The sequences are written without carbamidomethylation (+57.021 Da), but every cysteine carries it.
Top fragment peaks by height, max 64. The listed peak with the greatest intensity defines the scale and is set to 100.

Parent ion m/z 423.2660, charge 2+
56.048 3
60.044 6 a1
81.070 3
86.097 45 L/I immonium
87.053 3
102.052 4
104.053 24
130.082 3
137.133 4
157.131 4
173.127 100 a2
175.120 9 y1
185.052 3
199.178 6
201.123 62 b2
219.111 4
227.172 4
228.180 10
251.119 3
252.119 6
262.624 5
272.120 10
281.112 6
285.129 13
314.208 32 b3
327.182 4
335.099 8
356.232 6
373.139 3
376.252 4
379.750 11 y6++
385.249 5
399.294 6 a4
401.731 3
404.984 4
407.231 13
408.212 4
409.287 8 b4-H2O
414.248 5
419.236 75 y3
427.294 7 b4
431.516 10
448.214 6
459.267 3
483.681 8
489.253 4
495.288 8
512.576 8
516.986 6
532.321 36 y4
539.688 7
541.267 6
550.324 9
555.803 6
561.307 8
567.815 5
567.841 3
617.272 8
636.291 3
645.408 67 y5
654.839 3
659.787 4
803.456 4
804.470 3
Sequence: SLLIPFR
Chance of being right: 95%
Modifications: none
Elemental formula: C41H68N10O9
Monoisotopic mass: 844.5171 Da
Explained intensity: 61%
Bonds covered: 5 of 6
Precursor neutral mass: 844.517 Da

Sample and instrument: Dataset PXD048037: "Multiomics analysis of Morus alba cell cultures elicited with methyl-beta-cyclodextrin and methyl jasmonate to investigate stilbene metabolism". Source species: Morus alba. Recorded for this sample: material: suspension culture cells; extract: total protein, phenol extraction, tryptic digest; time: 48 h. Digestion enzyme: trypsin. Instrument: 6550 iFunnel Q-TOF LC/MS (fragmentation by CID).